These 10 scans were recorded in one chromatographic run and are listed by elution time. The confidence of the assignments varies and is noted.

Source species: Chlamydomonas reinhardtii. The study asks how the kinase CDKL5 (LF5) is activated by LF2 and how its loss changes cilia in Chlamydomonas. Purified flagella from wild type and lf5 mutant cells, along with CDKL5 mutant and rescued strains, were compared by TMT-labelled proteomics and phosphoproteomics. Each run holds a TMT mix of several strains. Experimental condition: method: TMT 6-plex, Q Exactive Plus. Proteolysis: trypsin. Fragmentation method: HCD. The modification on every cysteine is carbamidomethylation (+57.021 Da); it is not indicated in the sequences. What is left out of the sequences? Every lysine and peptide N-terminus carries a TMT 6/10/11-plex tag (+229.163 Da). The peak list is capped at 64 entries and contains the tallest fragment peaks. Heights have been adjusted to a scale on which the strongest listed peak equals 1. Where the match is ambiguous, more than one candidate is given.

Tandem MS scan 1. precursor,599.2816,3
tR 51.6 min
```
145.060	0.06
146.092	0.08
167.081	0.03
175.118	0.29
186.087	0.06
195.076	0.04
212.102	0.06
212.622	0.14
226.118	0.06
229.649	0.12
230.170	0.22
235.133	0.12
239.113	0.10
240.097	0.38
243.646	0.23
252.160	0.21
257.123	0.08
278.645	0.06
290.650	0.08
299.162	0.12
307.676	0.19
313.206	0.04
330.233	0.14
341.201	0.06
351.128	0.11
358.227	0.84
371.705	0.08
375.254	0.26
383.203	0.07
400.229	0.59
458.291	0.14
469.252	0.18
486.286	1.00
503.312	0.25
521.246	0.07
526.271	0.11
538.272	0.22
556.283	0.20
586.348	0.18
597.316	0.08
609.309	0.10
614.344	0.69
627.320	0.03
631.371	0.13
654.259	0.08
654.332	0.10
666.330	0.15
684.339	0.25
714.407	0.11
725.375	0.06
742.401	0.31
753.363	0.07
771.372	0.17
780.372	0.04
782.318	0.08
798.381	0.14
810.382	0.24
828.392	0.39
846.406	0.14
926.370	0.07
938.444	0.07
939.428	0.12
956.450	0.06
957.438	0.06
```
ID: QQQQQGSGASS(+79.97)PQR, firm, 98%
Modified residues: phosphorylation on S11
Molecular formula: C65[13C]4H116N24[15N]O29P
Peak labels: 145.060 -> internal-GS | 175.118 -> y1 | 186.087 -> internal-QG | 226.118 -> internal-PQ | 230.170 -> tag ion | 257.123 -> internal-QQ | 278.645 -> y5-H3PO4^2+ | 330.233 -> a1 | 358.227 -> b1 | 383.203 -> y3-NH3 | 400.229 -> y3 | 458.291 -> a2 | 486.286 -> b2 | 556.283 -> y5-H3PO4 | 586.348 -> a3 | 597.316 -> b3-NH3 | 614.344 -> b3 | 627.320 -> y6-H3PO4 | 654.259 -> y5 | 684.339 -> y7-H3PO4 | 714.407 -> a4 | 725.375 -> b4-NH3 | 742.401 -> b4 | 771.372 -> y8-H3PO4 | 782.318 -> y7 | 828.392 -> y9-H3PO4 | 926.370 -> y9 | 956.450 -> y10-H3PO4

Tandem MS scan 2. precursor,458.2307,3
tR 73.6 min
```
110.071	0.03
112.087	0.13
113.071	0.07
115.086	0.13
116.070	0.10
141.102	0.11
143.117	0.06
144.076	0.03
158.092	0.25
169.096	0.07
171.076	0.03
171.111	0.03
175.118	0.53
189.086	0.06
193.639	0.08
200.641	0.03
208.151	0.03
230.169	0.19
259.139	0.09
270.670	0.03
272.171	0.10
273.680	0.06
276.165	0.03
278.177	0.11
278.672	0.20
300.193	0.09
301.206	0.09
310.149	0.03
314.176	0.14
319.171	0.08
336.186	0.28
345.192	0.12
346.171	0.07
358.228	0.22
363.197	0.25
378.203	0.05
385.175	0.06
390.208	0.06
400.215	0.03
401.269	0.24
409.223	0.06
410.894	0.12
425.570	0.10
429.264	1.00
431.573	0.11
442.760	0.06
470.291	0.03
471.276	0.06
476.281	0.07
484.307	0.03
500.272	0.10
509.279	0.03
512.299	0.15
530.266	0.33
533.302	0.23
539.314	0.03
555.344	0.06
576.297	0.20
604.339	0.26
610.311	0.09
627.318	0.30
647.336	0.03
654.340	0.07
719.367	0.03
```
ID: RTS(+79.97)DAGLSTR, good, 85% or RT(+79.97)SDAGLSTR, speculative, 10%
The site of the modification is ambiguous.
Modified residues: phosphorylation on S3
Molecular formula: C49[13C]4H95N17[15N]O22P
Peak labels (first sequence): 112.087 -> immonium R-NH3 | 158.092 -> y1-NH3 | 175.118 -> y1 | 193.639 -> b1^2+ | 230.169 -> tag ion | 259.139 -> y2-NH3 | 276.165 -> y2 | 278.672 -> b3-H3PO4^2+ | 336.186 -> b4-H3PO4^2+ | 346.171 -> y3-NH3 | 363.197 -> y3 | 385.175 -> b4^2+ | 400.215 -> b6-H3PO4^2+ | 425.570 -> precursor-H3PO4^3+ | 470.291 -> b2-NH3 | 476.281 -> y4 | 500.272 -> b8-H3PO4^2+ | 533.302 -> y5 | 604.339 -> y6 | 719.367 -> y7

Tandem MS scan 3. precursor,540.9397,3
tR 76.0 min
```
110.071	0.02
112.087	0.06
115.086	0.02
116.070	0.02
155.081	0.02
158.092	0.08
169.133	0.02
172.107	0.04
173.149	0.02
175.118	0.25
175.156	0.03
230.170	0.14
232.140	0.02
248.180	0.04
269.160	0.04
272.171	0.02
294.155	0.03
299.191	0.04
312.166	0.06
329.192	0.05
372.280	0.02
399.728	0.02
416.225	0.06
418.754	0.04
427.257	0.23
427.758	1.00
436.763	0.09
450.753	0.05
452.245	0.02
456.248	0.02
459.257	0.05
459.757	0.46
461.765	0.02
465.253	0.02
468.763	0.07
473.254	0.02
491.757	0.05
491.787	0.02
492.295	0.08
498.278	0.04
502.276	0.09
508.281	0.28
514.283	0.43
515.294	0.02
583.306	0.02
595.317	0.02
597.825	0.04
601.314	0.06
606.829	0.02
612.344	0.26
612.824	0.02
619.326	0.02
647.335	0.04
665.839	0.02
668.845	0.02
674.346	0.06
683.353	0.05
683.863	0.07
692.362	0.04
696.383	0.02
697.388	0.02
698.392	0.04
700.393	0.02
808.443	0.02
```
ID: S(+79.97)SSAGPGRPVSPGR, good, 85% or SSS(+79.97)AGPGRPVSPGR, speculative, 5% or SS(+79.97)SAGPGRPVSPGR, speculative, 5%
The site of the modification is ambiguous.
Modified residues: phosphorylation on S1
Molecular formula: C61[13C]4H111N21[15N]O24P
Peak labels (first sequence): 112.087 -> immonium R-NH3 | 158.092 -> y1-NH3 | 175.118 -> y1 | 230.170 -> tag ion | 232.140 -> y2 | 312.166 -> y3-NH3 | 329.192 -> y3 | 416.225 -> y4 | 456.248 -> b8-H3PO4^2+ | 461.765 -> y9^2+ | 473.254 -> b3-H3PO4 | 508.281 -> precursor-H3PO4^3+ | 515.294 -> y5 | 595.317 -> y6-NH3 | 597.825 -> b11-H3PO4^2+ | 601.314 -> b5-H3PO4 | 612.344 -> y6 | 612.824 -> y13^2+ | 808.443 -> y8-NH3

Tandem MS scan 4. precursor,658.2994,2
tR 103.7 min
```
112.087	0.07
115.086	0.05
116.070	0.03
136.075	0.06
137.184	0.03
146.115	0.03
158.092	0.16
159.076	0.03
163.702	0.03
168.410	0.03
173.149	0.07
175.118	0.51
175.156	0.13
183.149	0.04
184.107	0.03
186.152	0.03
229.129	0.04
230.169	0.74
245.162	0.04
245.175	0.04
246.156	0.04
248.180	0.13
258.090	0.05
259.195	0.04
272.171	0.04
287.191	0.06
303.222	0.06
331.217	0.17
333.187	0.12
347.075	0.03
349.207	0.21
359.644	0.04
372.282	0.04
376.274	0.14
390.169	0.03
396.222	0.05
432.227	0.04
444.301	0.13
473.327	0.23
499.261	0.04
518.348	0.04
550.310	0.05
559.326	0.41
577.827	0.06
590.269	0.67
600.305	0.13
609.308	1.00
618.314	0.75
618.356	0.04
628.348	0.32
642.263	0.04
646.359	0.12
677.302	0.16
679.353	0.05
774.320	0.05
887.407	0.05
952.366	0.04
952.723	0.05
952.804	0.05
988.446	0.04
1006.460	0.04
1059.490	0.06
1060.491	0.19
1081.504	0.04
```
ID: TLDS(+79.97)PCSAR, firm, 99%
Modified residues: phosphorylation on S4
Molecular formula: C47[13C]4H88N14[15N]O21PS
Peak labels: 112.087 -> immonium R-NH3 | 158.092 -> y1-NH3 | 159.076 -> internal-SA | 175.118 -> y1 | 229.129 -> y2-NH3 | 230.169 -> tag ion | 246.156 -> y2 | 258.090 -> internal-PC | 303.222 -> a1 | 331.217 -> b1 | 333.187 -> y3 | 444.301 -> b2 | 559.326 -> b3 | 590.269 -> y5 | 609.308 -> precursor-H3PO4^2+ | 628.348 -> b4-H3PO4 | 774.320 -> y7-H3PO4 | 887.407 -> y8-H3PO4

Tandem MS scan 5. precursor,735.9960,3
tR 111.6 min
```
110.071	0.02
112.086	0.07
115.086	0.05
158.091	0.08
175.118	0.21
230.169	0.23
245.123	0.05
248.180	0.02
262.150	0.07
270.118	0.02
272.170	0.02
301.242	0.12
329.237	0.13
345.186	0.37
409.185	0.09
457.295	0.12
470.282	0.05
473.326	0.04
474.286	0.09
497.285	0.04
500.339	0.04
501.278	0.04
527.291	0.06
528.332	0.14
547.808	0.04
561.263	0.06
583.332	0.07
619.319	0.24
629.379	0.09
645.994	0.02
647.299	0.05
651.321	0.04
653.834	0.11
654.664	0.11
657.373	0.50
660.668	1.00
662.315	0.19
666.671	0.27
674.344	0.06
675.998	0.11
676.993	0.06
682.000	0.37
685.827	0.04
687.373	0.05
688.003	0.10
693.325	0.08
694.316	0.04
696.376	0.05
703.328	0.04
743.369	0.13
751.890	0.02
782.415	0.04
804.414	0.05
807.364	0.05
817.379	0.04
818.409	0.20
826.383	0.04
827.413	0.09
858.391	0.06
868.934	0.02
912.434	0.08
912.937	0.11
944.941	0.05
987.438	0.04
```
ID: VQAEPM(+15.99)REDS(+79.97)ITDM(+15.99)SR, good, 90% or VQAEPM(+15.99)REDSIT(+79.97)DM(+15.99)SR, speculative, 5%
The site of the modification is ambiguous.
Modified residues: oxidation on M6, phosphorylation on S10 and oxidation on M14
Molecular formula: C82[13C]4H146N24[15N]O36PS2
Peak labels (first sequence): 112.086 -> immonium R-NH3 | 158.091 -> y1-NH3 | 175.118 -> y1 | 230.169 -> tag ion | 245.123 -> y2-NH3 | 262.150 -> y2 | 301.242 -> a1 | 329.237 -> b1 | 345.186 -> y3-CH4SO | 409.185 -> y3 | 457.295 -> b2 | 500.339 -> a3 | 528.332 -> b3 | 561.263 -> y5-CH4SO | 629.379 -> a4 | 651.321 -> b9^2+ | 657.373 -> b4 | 674.344 -> y6-CH4SO | 685.827 -> b10-H3PO4^2+ | 703.328 -> precursor-H3PO4^3+ | 807.364 -> y7-H3PO4

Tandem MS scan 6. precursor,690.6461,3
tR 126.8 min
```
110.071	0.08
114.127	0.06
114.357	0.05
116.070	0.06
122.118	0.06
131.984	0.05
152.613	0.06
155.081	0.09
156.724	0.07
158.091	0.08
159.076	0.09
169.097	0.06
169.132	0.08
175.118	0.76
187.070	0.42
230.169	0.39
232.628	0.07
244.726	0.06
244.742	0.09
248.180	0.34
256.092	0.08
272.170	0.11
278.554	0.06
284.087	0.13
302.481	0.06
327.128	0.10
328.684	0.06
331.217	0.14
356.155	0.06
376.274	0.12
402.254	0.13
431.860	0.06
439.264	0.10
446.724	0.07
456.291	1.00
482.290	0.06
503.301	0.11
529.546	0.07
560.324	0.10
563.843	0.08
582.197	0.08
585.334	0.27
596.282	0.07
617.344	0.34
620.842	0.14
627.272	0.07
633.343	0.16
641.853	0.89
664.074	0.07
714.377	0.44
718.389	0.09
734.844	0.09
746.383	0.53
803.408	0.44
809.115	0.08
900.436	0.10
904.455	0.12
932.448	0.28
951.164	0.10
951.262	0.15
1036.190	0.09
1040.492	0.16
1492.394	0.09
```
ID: TATGGEGEAS(+79.97)GEEEPALR, firm, 99%
Modified residues: phosphorylation on S10
Molecular formula: C78[13C]4H134N22[15N]O37P
Peak labels: 158.091 -> y1-NH3 | 159.076 -> internal-TG | 169.097 -> internal-PA | 175.118 -> y1 | 187.070 -> internal-GE | 230.169 -> tag ion | 331.217 -> b1 | 402.254 -> b2 | 439.264 -> y4-NH3 | 456.291 -> y4 | 503.301 -> b3 | 560.324 -> b4 | 585.334 -> y5 | 617.344 -> b5 | 714.377 -> y6 | 718.389 -> a6 | 746.383 -> b6 | 803.408 -> b7 | 900.436 -> y8 | 904.455 -> a8 | 932.448 -> b8 | 1040.492 -> y10-H3PO4

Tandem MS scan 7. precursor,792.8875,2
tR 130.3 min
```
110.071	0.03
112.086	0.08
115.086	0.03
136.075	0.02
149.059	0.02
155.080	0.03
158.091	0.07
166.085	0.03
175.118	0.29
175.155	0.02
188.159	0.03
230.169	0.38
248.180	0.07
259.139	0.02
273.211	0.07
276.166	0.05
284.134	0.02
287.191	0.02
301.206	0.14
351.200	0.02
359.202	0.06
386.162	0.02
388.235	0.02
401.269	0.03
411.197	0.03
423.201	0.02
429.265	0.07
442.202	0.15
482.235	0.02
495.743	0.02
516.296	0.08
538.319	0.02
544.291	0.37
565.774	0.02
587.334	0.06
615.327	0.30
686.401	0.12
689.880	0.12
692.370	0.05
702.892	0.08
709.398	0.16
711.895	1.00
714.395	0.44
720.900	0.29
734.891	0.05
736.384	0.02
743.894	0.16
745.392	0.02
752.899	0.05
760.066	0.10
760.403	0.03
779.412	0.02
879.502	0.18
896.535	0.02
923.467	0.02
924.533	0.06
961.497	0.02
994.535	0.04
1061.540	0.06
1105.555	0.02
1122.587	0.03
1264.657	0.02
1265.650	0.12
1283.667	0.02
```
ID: AQDAVPIGT(+79.97)M(+15.99)TR, firm, 99%
Modified residues: phosphorylation on T9 and oxidation on M10
Molecular formula: C60[13C]4H111N17[15N]O24PS
Peak labels: 112.086 -> immonium R-NH3 | 158.091 -> y1-NH3 | 175.118 -> y1 | 230.169 -> tag ion | 259.139 -> y2-NH3 | 273.211 -> a1 | 276.166 -> y2 | 301.206 -> b1 | 359.202 -> y3-CH4SO | 401.269 -> a2 | 423.201 -> y3 | 429.265 -> b2 | 516.296 -> a3 | 544.291 -> b3 | 587.334 -> a4 | 615.327 -> b4 | 686.401 -> a5 | 714.395 -> b5 | 743.894 -> precursor-H3PO4^2+ | 896.535 -> a7 | 924.533 -> b7

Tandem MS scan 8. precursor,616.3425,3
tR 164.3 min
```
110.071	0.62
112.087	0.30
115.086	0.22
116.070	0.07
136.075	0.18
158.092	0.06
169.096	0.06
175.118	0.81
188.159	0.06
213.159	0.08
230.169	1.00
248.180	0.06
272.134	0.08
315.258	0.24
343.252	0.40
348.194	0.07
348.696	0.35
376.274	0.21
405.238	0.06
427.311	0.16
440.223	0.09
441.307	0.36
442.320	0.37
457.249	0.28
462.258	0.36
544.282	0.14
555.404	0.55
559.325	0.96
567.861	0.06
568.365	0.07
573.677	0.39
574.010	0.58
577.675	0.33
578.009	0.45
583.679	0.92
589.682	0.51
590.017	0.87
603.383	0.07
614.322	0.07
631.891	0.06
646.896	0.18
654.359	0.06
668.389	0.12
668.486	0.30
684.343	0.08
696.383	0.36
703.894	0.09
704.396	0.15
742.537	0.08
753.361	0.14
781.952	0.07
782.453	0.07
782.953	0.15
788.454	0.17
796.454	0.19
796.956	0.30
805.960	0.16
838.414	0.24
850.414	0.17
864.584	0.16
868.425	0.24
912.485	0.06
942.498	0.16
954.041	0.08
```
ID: IVILGRPSS(+79.97)ASPANR, fair, 75% or IVILGRPS(+79.97)SASPANR, speculative, 15% or IVILGRPSSAS(+79.97)PANR, speculative, 5%
The site of the modification is ambiguous.
Peak labels (first sequence): 112.087 -> immonium R-NH3 | 158.092 -> y1-NH3 | 175.118 -> y1 | 230.169 -> tag ion | 272.134 -> y2-NH3 | 315.258 -> a1 | 343.252 -> b1 | 440.223 -> y4-NH3 | 441.307 -> b6^2+ | 442.320 -> b2 | 457.249 -> y4 | 544.282 -> y5 | 555.404 -> b3 | 567.861 -> b9-H3PO4^2+ | 568.365 -> b9-H3PO4^2+ isotope | 583.679 -> precursor-H3PO4^3+ | 603.383 -> b10-H3PO4^2+ | 646.896 -> b11-H3PO4^2+ | 654.359 -> y13-H3PO4^2+ | 668.486 -> b4 | 684.343 -> y7-H3PO4 | 703.894 -> y14-H3PO4^2+ | 704.396 -> y14-H3PO4^2+ isotope | 864.584 -> b6-NH3 | 868.425 -> y9-H3PO4

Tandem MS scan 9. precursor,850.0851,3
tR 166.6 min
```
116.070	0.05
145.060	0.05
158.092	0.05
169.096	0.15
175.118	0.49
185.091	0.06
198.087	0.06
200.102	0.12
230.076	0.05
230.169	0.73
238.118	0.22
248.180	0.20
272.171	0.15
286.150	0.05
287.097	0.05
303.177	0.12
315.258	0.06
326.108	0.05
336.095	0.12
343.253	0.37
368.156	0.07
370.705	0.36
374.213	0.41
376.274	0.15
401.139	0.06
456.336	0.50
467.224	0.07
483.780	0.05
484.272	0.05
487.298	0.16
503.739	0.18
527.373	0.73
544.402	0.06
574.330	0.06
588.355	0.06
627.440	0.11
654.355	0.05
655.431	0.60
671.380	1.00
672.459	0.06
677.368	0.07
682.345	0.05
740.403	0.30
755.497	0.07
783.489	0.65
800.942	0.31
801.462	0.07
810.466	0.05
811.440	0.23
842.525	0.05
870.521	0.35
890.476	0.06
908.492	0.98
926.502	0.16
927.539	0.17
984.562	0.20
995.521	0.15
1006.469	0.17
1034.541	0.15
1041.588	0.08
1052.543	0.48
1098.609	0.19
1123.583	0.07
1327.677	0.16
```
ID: LLAQQSGGGGNDAGSPAS(+79.97)PSLAQR, firm, 99%
Modified residues: phosphorylation on S18
Molecular formula: C99[13C]4H172N32[15N]O40P
Peak labels: 145.060 -> internal-SG | 158.092 -> y1-NH3 | 169.096 -> internal-PA | 175.118 -> y1 | 185.091 -> internal-SP | 200.102 -> internal-AQ | 230.076 -> internal-ND | 230.169 -> tag ion | 286.150 -> y2-NH3 | 287.097 -> internal-GND | 303.177 -> y2 | 315.258 -> a1 | 336.095 -> internal-PAS(+79.97) | 343.253 -> b1 | 370.705 -> y7-H3PO4^2+ | 374.213 -> y3 | 456.336 -> b2 | 487.298 -> y4 | 503.739 -> y9^2+ | 527.373 -> b3 | 574.330 -> y5 | 627.440 -> a4 | 654.355 -> y6-NH3 | 655.431 -> b4 | 671.380 -> y6 | 740.403 -> y7-H3PO4 | 755.497 -> a5 | 783.489 -> b5 | 811.440 -> y8-H3PO4 | 842.525 -> a6 | 870.521 -> b6 | 908.492 -> y9-H3PO4 | 927.539 -> b7 | 984.562 -> b8 | 995.521 -> y10-H3PO4 | 1006.469 -> y9 | 1041.588 -> b9 | 1052.543 -> y11-H3PO4 | 1098.609 -> b10 | 1123.583 -> y12-H3PO4 | 1327.677 -> b12

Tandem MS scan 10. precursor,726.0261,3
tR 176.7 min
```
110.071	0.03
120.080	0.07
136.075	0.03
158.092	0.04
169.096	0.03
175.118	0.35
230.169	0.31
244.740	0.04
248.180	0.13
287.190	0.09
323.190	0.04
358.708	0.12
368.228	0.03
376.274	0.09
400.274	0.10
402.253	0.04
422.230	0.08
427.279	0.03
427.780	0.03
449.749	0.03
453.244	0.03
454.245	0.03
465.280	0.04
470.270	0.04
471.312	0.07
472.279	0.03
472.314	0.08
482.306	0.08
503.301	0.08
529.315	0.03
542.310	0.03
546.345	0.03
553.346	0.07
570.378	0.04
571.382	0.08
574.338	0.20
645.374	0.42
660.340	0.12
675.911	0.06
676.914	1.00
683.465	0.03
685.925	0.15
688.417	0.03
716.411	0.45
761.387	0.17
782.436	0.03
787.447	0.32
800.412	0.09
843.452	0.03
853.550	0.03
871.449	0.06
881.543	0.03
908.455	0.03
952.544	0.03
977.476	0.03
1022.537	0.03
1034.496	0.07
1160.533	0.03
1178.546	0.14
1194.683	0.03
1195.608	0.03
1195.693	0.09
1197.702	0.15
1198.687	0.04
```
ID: ATTAAAALGSGS(+79.97)FTGNASGVR, fair, 75% or ATTAAAALGS(+79.97)GSFTGNASGVR, speculative, 25%
The site of the modification is ambiguous.
Peak labels (first sequence): 120.080 -> immonium F | 158.092 -> y1-NH3 | 175.118 -> y1 | 230.169 -> tag ion | 402.253 -> b2 | 503.301 -> b3 | 546.345 -> a4 | 574.338 -> b4 | 645.374 -> b5 | 660.340 -> y7 | 688.417 -> a6 | 716.411 -> b6 | 761.387 -> y8 | 787.447 -> b7 | 908.455 -> y9 | 977.476 -> y10-H3PO4 | 1034.496 -> y11-H3PO4 | 1178.546 -> y13-H3PO4